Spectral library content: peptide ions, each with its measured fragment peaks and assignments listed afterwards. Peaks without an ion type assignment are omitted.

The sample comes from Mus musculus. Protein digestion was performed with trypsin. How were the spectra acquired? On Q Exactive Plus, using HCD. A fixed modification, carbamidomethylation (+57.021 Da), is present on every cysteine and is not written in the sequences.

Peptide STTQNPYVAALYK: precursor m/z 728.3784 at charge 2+
101.071 18 Imm-Q
129.102 28 y1-H2O+
130.086 15 y1-NH3+
136.076 39 Imm-Y
147.113 27 y1+
161.092 14 a2+
171.077 13 b2-H2O+
189.087 15 b2+
242.149 10 VAA internal
272.124 17 b3-H2O+
310.175 18 y2+
344.155 11 TQN internal
360.192 12 PYV internal
423.262 15 y3+
431.228 11 PYVA internal
462.762 8 y8++
494.296 13 y4+
502.269 17 PYVAA internal
532.239 10 b5+
565.334 30 y5+
615.352 17 PYVAAL internal
664.400 11 y6+
827.457 10 y7+
924.518 100 y8+
1038.561 32 y9+
Certainty: 0.99

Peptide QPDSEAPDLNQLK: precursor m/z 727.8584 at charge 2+
101.071 16 a1+
129.102 33 y1-H2O+
130.086 20 y1-NH3+
147.112 23 y1+
173.092 8 EA-CO internal
175.071 15 DS-CO internal
199.071 30 SE-H2O internal
201.086 13 EA internal
201.123 21 DL-CO internal
203.065 10 DS internal
208.107 12 b2-H2O+
209.091 29 b2-NH3+
217.081 10 SE internal
226.118 8 b2+
229.117 14 DL internal
242.149 9 QL internal
243.108 11 NQ internal
260.197 16 y2+
323.133 9 b3-H2O+
324.117 16 b3-NH3+
356.190 13 LNQ internal
411.150 18 b4-NH3+
440.211 11 PDLN internal
502.297 14 y4+
539.208 11 b5-H2O+
568.269 10 PDLNQ internal
610.242 21 b6-H2O+
615.382 27 y5+
681.354 10 PDLNQL internal
718.854 75 precursor-H2O++
822.320 25 b8-H2O+
827.460 100 y7+
898.503 42 y8+
935.409 15 b9-H2O+
1027.537 8 y9+
1049.449 13 b10-H2O+
1177.508 11 b11-H2O+
1229.588 10 y11+
Certainty: 0.99

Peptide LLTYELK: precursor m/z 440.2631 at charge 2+
74.061 3 Imm-T
84.045 10 Imm-E-H2O
84.081 16 Imm-K-NH3
86.097 100 Imm-L/I
102.055 9 Imm-E
129.102 22 y1-H2O+
130.086 8 y1-NH3+
136.076 17 Imm-Y
147.113 14 y1+
199.180 16 a2+
227.175 4 b2+
260.197 6 y2+
371.229 3 y3-H2O+
394.160 6 TYE internal
653.350 10 y5+
766.439 3 y6+
Certainty: 0.95